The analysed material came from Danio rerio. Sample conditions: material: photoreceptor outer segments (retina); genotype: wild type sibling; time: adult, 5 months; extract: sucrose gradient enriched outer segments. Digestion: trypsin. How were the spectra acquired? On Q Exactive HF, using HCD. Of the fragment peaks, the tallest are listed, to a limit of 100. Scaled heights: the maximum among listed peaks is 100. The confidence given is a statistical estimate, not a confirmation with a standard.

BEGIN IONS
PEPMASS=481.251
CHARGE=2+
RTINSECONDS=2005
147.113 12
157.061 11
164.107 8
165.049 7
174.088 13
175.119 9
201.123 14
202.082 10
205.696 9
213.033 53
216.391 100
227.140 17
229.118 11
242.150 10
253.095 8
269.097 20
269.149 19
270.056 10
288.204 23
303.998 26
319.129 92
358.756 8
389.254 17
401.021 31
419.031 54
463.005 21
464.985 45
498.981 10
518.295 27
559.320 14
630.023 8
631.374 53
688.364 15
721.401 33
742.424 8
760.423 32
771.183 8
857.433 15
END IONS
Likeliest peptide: NSELETLR (0.99)
Mods: none
Molecular formula: C39H68N12O16
Theoretical neutral mass: 960.4876 Da
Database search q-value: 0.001
Source protein: Dynactin subunit 1a isoform X1 (dctn1a, A0AC58FY45)
Protein's organism: Danio rerio
Measured neutral mass: 960.487 Da
Order taken from the database: N1-S2
Fragment assignments:
ion	m/z
y5	631.37
y6	760.42
y4	518.30
y2	288.20
y3	389.25
a2	174.09
b2	202.08
y1	175.12